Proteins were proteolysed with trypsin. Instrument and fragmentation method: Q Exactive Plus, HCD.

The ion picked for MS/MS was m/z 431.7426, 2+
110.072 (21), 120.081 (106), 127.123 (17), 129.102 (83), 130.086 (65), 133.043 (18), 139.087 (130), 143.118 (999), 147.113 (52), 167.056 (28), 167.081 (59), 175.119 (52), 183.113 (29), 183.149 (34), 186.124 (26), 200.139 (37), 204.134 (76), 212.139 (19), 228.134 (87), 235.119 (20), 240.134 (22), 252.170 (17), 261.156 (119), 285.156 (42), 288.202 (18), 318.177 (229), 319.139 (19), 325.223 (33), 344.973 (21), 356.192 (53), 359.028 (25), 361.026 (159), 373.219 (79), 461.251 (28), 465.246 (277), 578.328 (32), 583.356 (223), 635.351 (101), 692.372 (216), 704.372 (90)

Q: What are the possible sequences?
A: [Carbamidomethyl]-LGGIFGGGK 85%

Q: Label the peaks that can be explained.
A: 147.113 is y1 | 204.134 is y2 | 261.156 is y3 | 318.177 is y4 | 465.246 is y5 | 578.328 is y6 | 635.351 is y7 | 692.372 is y8 | 228.134 is b2 | 285.156 is b3 | 129.102 is y1-18 | 130.086 is y1-17 | 186.124 is y2-18 | 143.118 is a1 | 200.139 is a2 | 319.139 is int. FGGG | 120.081 is immonium F

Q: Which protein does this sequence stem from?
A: Protein HflK (A1507_02675, A0A177N360, Methylomonas koyamae), residues 37 to 45; number of other genes with the same peptide: 1.